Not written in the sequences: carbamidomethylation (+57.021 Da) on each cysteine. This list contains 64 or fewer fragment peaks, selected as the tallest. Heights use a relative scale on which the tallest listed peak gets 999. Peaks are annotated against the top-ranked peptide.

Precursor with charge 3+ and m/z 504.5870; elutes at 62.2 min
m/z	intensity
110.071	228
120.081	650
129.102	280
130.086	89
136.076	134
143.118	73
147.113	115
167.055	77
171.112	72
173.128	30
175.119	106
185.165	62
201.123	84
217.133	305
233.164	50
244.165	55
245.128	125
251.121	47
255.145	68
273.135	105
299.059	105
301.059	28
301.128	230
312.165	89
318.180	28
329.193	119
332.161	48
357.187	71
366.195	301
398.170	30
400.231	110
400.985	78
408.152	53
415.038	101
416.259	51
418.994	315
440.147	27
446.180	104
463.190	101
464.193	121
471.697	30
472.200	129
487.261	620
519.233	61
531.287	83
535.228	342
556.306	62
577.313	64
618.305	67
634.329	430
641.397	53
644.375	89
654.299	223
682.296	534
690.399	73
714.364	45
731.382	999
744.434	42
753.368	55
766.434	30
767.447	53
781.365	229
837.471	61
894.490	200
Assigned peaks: y1 = 175.119; y3 = 329.193; y4 = 400.231; y5 = 487.261; y6 = 634.329; y7 = 731.382; y7++ = 366.195; b2 = 301.128; b3 = 464.193; b4 = 535.228; b5 = 682.296; b6 = 781.365; y2-NH3 = 255.145; y3-NH3 = 312.165; y7-H2O++ = 357.187; b3-H2O = 446.180; a2 = 273.135; a5 = 654.299; a6 = 753.368; int PF-CO = 217.133; int PF = 245.128; int AFV = 318.180; int PFS = 332.161; int YYA = 398.170; immonium H = 110.071; immonium F = 120.081; immonium Y = 136.076
Leading candidate: HYYAFVPFSAGPR, 0.99
Formula: C74H98N18O17 | Theoretical neutral mass: 1510.7357 Da | Mass error: +2.3 ppm | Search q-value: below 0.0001 | Protein match: Cytochrome P450 (100120501, A0A7M6UVW5) | Residues: 486-498 | Protein's organism: Nasonia vitripennis | Measured neutral mass: 1510.739 Da | Order taken from the database: H1-Y2, G11-P12
Probably co-isolated: AGKIDAPLVLDQLR, charge 3, m/z 503.63; its peaks: y3 = 416.259; y4 = 531.287; b6 = 556.306; y5 = 644.375

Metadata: The sample originates from Nasonia vitripennis. Digestion protease: trypsin. The mass spectrometer was Q Exactive HF.